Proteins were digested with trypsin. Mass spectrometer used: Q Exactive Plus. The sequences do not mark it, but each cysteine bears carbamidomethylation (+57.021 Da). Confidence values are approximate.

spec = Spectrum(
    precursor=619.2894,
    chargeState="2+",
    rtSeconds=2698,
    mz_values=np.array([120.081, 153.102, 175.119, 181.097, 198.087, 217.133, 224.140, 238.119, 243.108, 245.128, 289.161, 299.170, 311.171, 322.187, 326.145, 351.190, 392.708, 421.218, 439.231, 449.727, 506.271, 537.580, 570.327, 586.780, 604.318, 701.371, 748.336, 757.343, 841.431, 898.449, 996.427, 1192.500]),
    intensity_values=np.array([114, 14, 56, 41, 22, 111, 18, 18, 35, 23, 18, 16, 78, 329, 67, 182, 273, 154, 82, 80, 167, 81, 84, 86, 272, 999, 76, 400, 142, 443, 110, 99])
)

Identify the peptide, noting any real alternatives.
{"GAIGGT(ph)PPAFNR": 0.99}

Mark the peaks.
120.08 imm. F
175.12 y1
224.14 b3-H2O
289.16 y2
299.17 b4
351.19 y6²⁺
392.71 y7-H3PO4²⁺
421.22 y8-H3PO4²⁺
439.23 b6-H3PO4
449.73 y9-H3PO4²⁺
506.27 y10-H3PO4²⁺
604.32 y5
701.37 y6
841.43 y8-H3PO4
898.45 y9-H3PO4
996.43 y9

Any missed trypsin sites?
Zero.

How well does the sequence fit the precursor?
Calculated m/z: 619.2899; error: -0.8 ppm.

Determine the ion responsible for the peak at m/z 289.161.
The peak at m/z 289.161 comes from y2, that is, the last 2 residues (NR), charge 1+.

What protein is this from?
Non-POU domain-containing octamer-binding protein (NONO, Q15233), residues 445 to 456.